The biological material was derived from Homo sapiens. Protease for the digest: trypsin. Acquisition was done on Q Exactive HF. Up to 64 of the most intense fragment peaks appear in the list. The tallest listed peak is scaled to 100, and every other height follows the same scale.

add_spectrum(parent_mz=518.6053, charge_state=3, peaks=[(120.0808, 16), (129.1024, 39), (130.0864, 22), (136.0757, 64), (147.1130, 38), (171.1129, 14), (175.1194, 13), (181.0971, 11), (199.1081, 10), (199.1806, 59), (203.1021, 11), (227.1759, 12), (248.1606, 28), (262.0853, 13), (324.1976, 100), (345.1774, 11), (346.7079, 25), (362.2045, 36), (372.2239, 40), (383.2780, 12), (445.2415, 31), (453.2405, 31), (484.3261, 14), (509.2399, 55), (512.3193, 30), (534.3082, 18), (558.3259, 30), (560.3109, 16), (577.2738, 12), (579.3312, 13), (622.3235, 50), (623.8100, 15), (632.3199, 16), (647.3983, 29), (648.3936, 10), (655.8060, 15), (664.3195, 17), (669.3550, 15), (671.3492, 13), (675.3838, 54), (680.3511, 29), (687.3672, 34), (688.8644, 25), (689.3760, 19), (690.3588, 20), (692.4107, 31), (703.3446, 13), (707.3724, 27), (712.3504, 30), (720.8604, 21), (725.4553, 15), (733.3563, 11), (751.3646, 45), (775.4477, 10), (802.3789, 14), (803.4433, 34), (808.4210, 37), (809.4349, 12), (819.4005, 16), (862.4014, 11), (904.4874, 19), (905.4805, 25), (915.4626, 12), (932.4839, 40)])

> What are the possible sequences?
LLREYQELM[Oxidation]NTK
Probability: 99%

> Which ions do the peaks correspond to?
| m/z | ion |
|---|---|
| 129.1024 | y1-H2O |
| 130.0864 | y1-NH3 |
| 136.0757 | imm(Y) |
| 147.1130 | y1 |
| 199.1806 | a2 |
| 227.1759 | b2 |
| 248.1606 | y2 |
| 262.0853 | internal M[Oxidation]N |
| 345.1774 | y3-NH3 |
| 362.2045 | y3 |
| 383.2780 | b3 |
| 445.2415 | y4-CH4SO |
| 484.3261 | a4 |
| 509.2399 | y4 |
| 512.3193 | b4 |
| 558.3259 | y5-CH4SO |
| 577.2738 | internal REYQ |
| 622.3235 | y5 |
| 632.3199 | y10-CH4SO²⁺ |
| 655.8060 | y10-NH3²⁺ |
| 664.3195 | y10²⁺ |
| 675.3838 | b5 |
| 687.3672 | y6-CH4SO |
| 688.8644 | y11-CH4SO²⁺ |
| 712.3504 | y11-NH3²⁺ |
| 720.8604 | y11²⁺ |
| 733.3563 | y6-H2O |
| 751.3646 | y6 |
| 775.4477 | a6 |
| 803.4433 | b6 |
| 862.4014 | y7-NH3 |
| 904.4874 | a7 |
| 915.4626 | b7-NH3 |
| 932.4839 | b7 |

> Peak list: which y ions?
y1, y2, y3, y4, y5, y6, y10 and y11.